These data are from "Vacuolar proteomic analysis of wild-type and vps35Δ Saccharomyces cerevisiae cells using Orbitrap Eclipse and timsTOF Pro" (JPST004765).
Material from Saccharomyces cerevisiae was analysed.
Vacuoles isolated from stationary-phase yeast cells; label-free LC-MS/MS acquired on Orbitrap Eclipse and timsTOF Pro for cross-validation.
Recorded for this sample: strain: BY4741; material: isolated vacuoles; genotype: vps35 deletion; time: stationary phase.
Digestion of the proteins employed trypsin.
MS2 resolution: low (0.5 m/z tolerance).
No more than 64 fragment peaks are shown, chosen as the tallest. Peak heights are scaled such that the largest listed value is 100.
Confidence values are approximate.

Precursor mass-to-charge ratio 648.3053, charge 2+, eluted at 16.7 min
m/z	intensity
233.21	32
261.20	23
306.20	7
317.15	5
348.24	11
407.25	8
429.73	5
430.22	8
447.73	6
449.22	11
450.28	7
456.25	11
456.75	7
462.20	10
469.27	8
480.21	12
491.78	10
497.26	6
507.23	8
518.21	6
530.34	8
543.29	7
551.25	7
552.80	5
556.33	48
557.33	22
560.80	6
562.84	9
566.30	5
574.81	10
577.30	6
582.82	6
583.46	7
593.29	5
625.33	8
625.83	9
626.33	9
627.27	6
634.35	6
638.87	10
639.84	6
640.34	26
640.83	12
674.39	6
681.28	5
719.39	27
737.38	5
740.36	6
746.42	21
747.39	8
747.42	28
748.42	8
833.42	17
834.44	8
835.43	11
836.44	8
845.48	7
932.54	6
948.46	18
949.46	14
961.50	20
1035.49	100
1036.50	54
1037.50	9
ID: FISDNYAFYR
Match confidence: 99%
Modifications: none
Matched intensity: 49%
From protein: Fork head protein homolog 1 (FKH1, P40466)
Location: 332-341
Protein's organism: Saccharomyces cerevisiae
Neutral mass: 1294.596 Da
Stretches of unproven order: A7-R10
Explained peaks:
mz,ion
233.21,a2
261.20,b2
348.24,b3
518.21,y8++
556.33,y4
557.33,y4 iso1
574.81,y9++
577.30,b5
719.39,y5
740.36,b6
833.42,y6
834.44,y6 iso1
948.46,y7
949.46,y7 iso1
1035.49,y8
1036.50,y8 iso1